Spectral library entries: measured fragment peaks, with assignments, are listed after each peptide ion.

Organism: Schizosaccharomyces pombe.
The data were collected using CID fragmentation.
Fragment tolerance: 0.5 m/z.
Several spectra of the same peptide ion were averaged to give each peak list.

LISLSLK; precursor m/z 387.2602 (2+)
199.20 26 a2+
205.20 3
227.10 19 b2+
369.20 2
378.30 24 parent-H2O++
460.20 1
488.30 2
545.30 2
547.40 100 y5+
548.20 8
660.50 3 y6+
Est. probability: 90%
Alternative assignments: ILSLSLK | 5%

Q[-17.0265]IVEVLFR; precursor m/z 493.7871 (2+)
175.20 7 y1+
229.10 5
251.20 9
265.10 8
279.10 6
293.20 9
301.20 5
307.30 11 b3-NH3+
310.30 5
321.20 7
322.30 53 y2+
324.20 13 b3+
328.20 5
331.20 5
335.20 5
343.10 12
349.20 6
361.20 7
363.30 7
364.00 4
375.30 8
377.00 6
381.80 17 y6++
389.40 6
393.30 18
400.90 5
403.30 6
407.40 5
413.50 5
419.10 6
420.30 5
421.30 5
425.30 7
431.30 7
433.20 6
434.20 5
435.30 100 y3+
437.40 7
441.10 6
447.30 7
448.40 7
449.20 8
450.20 7
453.20 22 b4+
457.40 17
458.20 13
463.50 4
465.40 5
466.10 6
470.80 6
471.90 6
473.30 14
475.30 77
476.30 36
479.50 5
484.40 32 parent-H2O++
485.00 11
487.50 10
524.40 6
534.30 40 y4+
552.30 82 b5+
663.40 25 y5+
665.40 55 b6+
812.40 18 b7+
Est. probability: 99%

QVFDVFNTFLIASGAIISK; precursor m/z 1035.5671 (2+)
347.30 18 y3+ or a3+
472.30 13 b4-H2O+
473.30 13
565.30 25
571.50 12
572.20 17 b5-NH3+
588.30 29 y6+
589.30 19 b5+
675.40 56 y7+
719.30 12 b6-NH3+
746.50 100 y8+
747.50 21 y8+ isotope
779.50 32
859.50 52 y9+
933.30 13
934.40 22 b8-NH3+
945.00 13
972.60 43 y10+
994.50 27
995.60 25
1000.40 19
1009.20 36
1017.90 82
1018.70 24
1026.50 28 parent-H2O++
1063.40 16
1075.20 11
1081.50 14 b9-NH3+
1119.60 36 y11+
1120.80 17
1141.50 24
1142.60 15
1193.60 13 b10-H2O+
1194.50 22 b10-NH3+
1211.00 17
1220.70 22 y12+
1306.70 28 b11-H2O+
1307.40 31
1308.90 11
1324.60 24 b11+
1325.60 13 b11+ isotope
1334.70 43 y13+
1335.90 17
1368.60 15
1369.70 14
1377.30 18
1378.60 20 b12-NH3+
1395.60 26 b12+
1465.00 22
1481.80 71 y14+
1482.80 36
1505.80 12
1580.60 14
1593.60 12
1594.40 12
1695.90 12 y16+
1706.00 17
1706.60 18
1723.60 23
1724.70 17
1819.70 19
1836.90 16 b17+
1838.00 11 b17+ isotope
1842.90 11 y17+
Est. probability: 99%

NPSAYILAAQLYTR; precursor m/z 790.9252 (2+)
276.10 15 y2+
439.20 34 y3+
533.10 12 b5+
552.30 37 y4+
618.40 12 a6+
629.30 18 b6-NH3+
646.40 27 b6+
647.40 26
652.40 24
662.50 13
680.40 61 y5+
706.20 13
713.90 12
727.60 12
730.30 14
733.60 21
736.00 20
736.70 25
738.30 16
742.40 30 b7-NH3+
746.80 14
748.80 27
750.10 22
751.50 96 y6+
752.60 18 y6+ isotope
755.00 88
755.60 100
757.70 12
759.50 59 b7+
764.20 15
764.90 17
768.20 13
770.10 13
772.60 49
773.50 50
774.40 15
775.70 23
778.60 60
779.40 15
781.10 24
781.80 85 parent-H2O++
813.50 20 b8-NH3+
822.50 86 y7+
823.50 28 y7+ isotope
830.30 62 b8+
845.80 12
884.30 19
901.50 46 b9+
910.70 12
918.70 15
926.50 13
935.50 61 y8+
990.70 20
1010.60 12
1029.10 13
1029.50 28 b10+
1048.70 29 y9+
1056.20 14
1057.70 22
1142.60 60 b11+
1211.70 21 y10+
1282.70 13 y11+
1305.80 70 b12+
1406.60 15 b13+
Est. probability: 99%

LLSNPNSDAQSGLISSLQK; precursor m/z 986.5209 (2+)
410.40 8 b4-H2O+
475.10 17
544.50 8
562.30 59 y5+
563.50 15
598.90 8
675.40 36 y6+
676.60 15 y6+ isotope
726.50 8 b7+
764.20 34
773.10 100 y15++
774.00 25
778.40 11
821.20 31
830.00 23 y16++
830.50 15
841.50 12 b8+
845.70 33 y8+
846.40 10
871.10 8
873.80 28
874.40 10
895.40 17 b9-NH3+
911.50 19
914.10 11
919.50 12
932.50 59 y9+
933.90 37
941.50 8
951.20 19
960.70 17
968.30 56
969.30 51
977.70 14 parent-H2O++
1023.50 9 b10-NH3+
1039.80 13
1040.70 11
1043.20 18
1044.40 8
1060.70 21 y10+
1061.80 11 y10+ isotope
1092.70 11
1110.30 12
1127.50 19 b11+
1131.70 31 y11+
1149.10 14
1184.60 10 b12+
1232.70 10
1246.70 26 y12+
1247.60 11 y12+ isotope
1256.00 18
1280.40 10
1297.60 21 b13+
1333.80 16 y13+
1392.50 22
1393.60 16
1410.80 36 b14+
1412.10 9
1471.50 9
1512.40 13
1544.70 57 y15+
1545.90 37
1699.10 10
1826.70 9
Est. probability: 99%